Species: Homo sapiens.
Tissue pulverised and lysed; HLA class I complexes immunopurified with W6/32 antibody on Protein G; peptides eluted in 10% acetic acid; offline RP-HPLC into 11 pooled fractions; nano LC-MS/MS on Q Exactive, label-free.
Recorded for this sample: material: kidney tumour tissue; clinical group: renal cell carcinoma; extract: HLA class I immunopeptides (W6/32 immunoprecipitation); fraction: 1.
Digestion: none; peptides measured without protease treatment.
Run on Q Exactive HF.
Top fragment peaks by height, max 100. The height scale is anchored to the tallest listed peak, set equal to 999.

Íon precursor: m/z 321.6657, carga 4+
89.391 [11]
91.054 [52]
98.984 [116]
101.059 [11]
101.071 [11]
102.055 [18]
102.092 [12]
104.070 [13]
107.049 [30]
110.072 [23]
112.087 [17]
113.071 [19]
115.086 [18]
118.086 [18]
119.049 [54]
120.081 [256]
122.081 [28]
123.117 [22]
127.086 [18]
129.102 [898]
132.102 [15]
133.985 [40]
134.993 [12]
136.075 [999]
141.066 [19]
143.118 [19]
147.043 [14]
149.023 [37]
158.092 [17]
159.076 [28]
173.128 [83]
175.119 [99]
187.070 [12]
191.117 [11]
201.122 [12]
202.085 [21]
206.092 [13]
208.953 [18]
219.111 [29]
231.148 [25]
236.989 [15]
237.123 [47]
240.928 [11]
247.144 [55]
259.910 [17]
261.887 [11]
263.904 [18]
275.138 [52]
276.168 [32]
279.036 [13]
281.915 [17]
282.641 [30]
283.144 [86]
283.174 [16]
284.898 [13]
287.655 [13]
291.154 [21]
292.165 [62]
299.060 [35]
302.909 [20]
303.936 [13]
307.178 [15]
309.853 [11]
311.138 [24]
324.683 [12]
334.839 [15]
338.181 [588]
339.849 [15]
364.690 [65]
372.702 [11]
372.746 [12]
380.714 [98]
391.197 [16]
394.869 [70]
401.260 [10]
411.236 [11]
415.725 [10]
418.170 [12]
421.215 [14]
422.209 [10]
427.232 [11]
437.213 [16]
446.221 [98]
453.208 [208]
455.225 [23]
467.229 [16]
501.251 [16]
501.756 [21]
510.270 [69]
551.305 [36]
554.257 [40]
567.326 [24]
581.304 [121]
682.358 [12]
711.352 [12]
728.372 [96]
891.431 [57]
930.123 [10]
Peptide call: TYKYFKDYR
Match probability: 99%
Lower-ranked matches: n/a
PTMs: none | Error: -0.7 ppm | Intensity explained: 56% | Bonds covered: 8 of 8 | Organism: Homo sapiens | Order taken from the database: none
Marked peaks: 175.12: y1; 338.18: y2; 453.21: y3; 581.30: y4; 291.15: y4++; 728.37: y5; 364.69: y5++; 891.43: y6; 446.22: y6++; 510.27: y7++; 394.87: y8+++; 158.09: y1-NH3; 282.64: y4-NH3++; 437.21: y6-H2O++; 501.76: y7-NH3++; 237.12: a2; 276.17: int FK; 283.14: int YF-CO; 292.17: int YK; 311.14: int YF; 391.20: int FKD; 455.23: int YKY; 554.26: int YFKD; 567.33: int KYFK; 112.09: R-NH3 immonium; 120.08: F immonium; 136.08: Y immonium